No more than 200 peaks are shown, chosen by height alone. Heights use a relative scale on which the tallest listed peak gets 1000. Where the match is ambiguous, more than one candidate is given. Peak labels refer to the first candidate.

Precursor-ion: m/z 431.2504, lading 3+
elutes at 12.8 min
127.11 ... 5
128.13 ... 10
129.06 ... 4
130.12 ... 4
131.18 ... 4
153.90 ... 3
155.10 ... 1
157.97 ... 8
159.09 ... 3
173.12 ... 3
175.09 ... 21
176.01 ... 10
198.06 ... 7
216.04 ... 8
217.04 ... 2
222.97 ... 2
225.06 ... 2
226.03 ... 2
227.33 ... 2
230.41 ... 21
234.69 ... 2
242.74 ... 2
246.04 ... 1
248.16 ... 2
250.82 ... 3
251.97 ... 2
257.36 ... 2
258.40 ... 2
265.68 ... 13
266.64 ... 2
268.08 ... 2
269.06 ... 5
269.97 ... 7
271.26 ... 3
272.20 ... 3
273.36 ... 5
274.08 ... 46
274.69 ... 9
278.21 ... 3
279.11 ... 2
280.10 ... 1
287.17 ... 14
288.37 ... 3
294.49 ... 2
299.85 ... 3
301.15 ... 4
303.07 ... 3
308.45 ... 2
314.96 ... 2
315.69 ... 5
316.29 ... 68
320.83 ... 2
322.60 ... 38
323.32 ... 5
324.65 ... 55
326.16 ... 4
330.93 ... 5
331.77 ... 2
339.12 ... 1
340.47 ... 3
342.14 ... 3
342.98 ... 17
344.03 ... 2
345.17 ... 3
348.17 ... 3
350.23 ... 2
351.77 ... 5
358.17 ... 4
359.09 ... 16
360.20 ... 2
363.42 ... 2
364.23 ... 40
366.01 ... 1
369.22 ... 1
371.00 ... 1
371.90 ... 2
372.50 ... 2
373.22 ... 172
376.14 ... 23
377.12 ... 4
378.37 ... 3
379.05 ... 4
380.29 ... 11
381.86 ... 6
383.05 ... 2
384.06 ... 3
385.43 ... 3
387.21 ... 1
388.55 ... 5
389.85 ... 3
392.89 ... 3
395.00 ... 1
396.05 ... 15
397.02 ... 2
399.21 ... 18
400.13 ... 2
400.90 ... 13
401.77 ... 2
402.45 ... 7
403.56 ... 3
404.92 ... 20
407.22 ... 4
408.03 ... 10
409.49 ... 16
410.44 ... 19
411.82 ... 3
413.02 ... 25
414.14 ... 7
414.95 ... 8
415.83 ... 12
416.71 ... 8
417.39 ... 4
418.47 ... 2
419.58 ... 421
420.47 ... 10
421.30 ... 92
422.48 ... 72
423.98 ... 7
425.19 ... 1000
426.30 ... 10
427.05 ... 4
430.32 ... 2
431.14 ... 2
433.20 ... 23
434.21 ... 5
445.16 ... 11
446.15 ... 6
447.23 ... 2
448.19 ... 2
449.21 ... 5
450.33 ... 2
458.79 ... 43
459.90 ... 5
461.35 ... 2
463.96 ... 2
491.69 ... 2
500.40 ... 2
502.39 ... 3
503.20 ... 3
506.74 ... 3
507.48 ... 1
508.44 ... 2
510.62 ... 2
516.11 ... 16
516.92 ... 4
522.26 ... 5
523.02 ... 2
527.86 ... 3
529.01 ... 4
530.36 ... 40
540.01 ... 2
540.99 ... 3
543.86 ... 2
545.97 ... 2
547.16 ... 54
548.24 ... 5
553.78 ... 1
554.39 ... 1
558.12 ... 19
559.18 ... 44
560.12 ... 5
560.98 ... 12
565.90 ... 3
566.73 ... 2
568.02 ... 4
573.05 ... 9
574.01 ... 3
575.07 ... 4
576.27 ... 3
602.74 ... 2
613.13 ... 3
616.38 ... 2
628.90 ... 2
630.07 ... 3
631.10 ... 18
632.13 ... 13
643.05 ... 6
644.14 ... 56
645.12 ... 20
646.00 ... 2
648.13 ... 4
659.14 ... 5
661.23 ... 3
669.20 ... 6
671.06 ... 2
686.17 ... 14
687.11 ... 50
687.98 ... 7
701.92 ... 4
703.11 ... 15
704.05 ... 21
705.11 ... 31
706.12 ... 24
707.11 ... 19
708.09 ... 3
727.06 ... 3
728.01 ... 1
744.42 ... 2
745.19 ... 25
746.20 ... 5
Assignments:
376.14: y1 +K(tmt)
547.16: y3 +NG
274.08: y3^2+
324.65: y4^2+ +T
644.14: b5
322.60: b5^2+
745.19: b6 +T
373.22: b6^2+
364.23: b6-H2O^2+
421.30: b7-H2O^2+
425.19: p-H2O^3+
377.12: y1 isotope
548.24: y3 isotope
645.12: b5 isotope
746.20: b6 isotope
Putative peptide: (tmt)-QSAGATNGK(tmt)
Confidence in the match: 95%
Calculated mass: 1290.7298 Da | Matched intensity: 48% | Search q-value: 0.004 | Residues whose order the peaks leave open: Q1-A5, N7-G8

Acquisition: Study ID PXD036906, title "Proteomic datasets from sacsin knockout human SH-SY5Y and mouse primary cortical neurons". The specimen is from Mus musculus. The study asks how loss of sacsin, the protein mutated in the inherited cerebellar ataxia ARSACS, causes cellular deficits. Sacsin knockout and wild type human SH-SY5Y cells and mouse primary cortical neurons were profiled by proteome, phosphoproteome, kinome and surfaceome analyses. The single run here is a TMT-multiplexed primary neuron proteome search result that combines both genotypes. The proteins had been digested by trypsin. Spectra were acquired by CID fragmentation. Fragment masses are of low resolution, good to about 0.5 m/z.